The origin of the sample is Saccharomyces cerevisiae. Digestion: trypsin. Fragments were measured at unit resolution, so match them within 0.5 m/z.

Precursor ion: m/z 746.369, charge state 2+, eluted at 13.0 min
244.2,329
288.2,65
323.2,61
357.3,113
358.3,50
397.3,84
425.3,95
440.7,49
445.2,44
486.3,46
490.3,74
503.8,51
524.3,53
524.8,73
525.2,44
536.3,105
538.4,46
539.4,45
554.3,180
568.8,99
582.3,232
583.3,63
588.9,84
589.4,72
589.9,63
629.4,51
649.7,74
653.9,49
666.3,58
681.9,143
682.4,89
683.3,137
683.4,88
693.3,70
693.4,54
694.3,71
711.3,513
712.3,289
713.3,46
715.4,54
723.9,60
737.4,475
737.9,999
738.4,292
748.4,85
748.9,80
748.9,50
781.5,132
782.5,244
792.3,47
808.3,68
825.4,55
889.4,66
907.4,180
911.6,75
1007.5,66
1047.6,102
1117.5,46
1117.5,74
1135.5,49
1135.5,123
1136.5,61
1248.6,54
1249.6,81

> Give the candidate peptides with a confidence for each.
EGEEHEPVVEIPK
Confidence: very strong, 99%

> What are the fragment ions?
  244.2 y2
  288.2 a3
  357.3 y3
  445.2 b4
  486.3 y4
  524.3 y9^2
  554.3 a5
  582.3 b5
  583.3 b5 13C
  588.9 y10^2
  681.9 y12^2
  683.3 a6
  693.3 b6-H2O
  711.3 b6
  712.3 b6 13C
  737.4 precursor-H2O^2
  781.5 y7
  808.3 b7
  889.4 b8-H2O
  907.4 b8
  1047.6 y9
  1117.5 b10-H2O
  1135.5 b10
  1136.5 b10 13C
  1248.6 b11